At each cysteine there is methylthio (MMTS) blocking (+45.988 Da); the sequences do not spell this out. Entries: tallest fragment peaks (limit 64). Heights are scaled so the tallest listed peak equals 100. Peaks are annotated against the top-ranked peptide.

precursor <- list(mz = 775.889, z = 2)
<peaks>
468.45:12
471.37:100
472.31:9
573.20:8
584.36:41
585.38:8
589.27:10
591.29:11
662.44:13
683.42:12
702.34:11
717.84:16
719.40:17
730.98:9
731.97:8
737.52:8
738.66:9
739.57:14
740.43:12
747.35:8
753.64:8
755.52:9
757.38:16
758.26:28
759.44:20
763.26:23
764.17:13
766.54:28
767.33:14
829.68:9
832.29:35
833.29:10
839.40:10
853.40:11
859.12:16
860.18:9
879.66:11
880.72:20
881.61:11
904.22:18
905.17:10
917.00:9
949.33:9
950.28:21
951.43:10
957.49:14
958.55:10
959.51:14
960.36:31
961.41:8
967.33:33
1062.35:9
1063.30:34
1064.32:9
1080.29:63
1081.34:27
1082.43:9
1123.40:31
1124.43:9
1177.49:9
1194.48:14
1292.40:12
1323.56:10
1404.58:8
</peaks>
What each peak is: 471.37 y4; 472.31 y4 isotope; 573.20 b5-H2O; 584.36 y5; 585.38 y5 isotope; 591.29 b5; 662.44 y11^2+; 683.42 y6; 719.40 y12^2+ or b6; 832.29 y7; 833.29 y7 isotope; 949.33 b8-H2O; 950.28 b8-NH3; 951.43 b8-NH3 isotope; 960.36 y8; 961.41 y8 isotope; 967.33 b8; 1062.35 b9-H2O; 1063.30 b9-NH3; 1064.32 b9-NH3 isotope; 1080.29 b9; 1081.34 b9 isotope; 1123.40 y9; 1124.43 y9 isotope; 1177.49 b10 or y10-NH3; 1194.48 y10; 1323.56 y11; 1404.58 b12
Best hit: LNEAYQCVLPNIK (near certain, 99%)
Molecular formula: C68H111N17O20S2 | Theoretical neutral mass: 1549.7633 Da | Intensity explained: 56% | Backbone bonds with an ion: 9 of 12 | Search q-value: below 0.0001 | Source protein: Endoplasmic reticulum lectin 1 (BEMITA_LOCUS9169, A0A9P0AH63) | Protein positions: 56-68 | Neutral mass: 1549.763 Da | Stretches of unproven order: L1-N2, P10-I12

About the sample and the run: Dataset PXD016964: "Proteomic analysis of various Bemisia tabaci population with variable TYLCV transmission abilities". Source organism: Bemisia tabaci. Whole-body proteomes of nine laboratory-reared whitefly populations from two cryptic species (MEAM1 and MED) differing in their ability to transmit Tomato yellow leaf curl virus were compared. The aim was to find insect and bacterial symbiont proteins associated with efficient virus transmission, with three biological and three technical replicates per population. Sample details: material: whole adult insects; medium: cotton seedlings. The digesting enzyme was trypsin. Run on LTQ Orbitrap Velos. Fragments were measured at unit resolution, so match them within 0.5 m/z.